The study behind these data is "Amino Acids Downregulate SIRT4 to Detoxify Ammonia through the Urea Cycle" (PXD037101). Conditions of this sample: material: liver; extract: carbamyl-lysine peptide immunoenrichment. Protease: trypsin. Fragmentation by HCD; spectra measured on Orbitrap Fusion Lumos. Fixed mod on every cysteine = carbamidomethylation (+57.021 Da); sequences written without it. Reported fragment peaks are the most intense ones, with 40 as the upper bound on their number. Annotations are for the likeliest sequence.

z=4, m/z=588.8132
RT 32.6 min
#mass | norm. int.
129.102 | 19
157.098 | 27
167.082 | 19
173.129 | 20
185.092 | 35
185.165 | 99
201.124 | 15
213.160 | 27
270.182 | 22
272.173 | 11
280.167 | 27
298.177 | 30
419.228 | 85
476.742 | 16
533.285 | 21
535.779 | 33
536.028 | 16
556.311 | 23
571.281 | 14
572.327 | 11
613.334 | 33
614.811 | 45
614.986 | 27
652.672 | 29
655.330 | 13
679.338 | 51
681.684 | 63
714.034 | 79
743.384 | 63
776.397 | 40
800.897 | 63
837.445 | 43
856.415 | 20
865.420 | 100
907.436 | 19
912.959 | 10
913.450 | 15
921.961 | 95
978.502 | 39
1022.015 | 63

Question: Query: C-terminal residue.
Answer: Arginine (R).

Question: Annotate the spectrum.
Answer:
* 272.17 = y2
* 572.33 = y5
* 837.45 = y7
* 419.23 = y7^2
* 476.74 = y8^2
* 533.29 = y9^2
* 614.81 = y10^2
* 679.34 = y11^2
* 743.38 = y12^2
* 800.90 = y13^2
* 865.42 = y14^2
* 921.96 = y15^2
* 978.50 = y16^2
* 652.67 = y16^3
* 1022.02 = y17^2
* 681.68 = y17^3
* 714.03 = y18^3
* 535.78 = y18^4
* 213.16 = b2
* 856.42 = y14-H2O^2
* 912.96 = y15-H2O^2
* 913.45 = y15-NH3^2
* 185.17 = a2
* 157.10 = internal PS-CO
* 167.08 = internal PS-H2O
* 173.13 = internal SL-CO
* 185.09 = internal PS
* 201.12 = internal SL
* 280.17 = internal PSL-H2O
* 298.18 = internal PSL
* 655.33 = internal PSLLED
* 536.03 = y18^4 M+1

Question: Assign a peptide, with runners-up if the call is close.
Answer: LVPSLLEDKEYLDHQSGRPR
Confidence in the match: very strong
Alternative assignments: none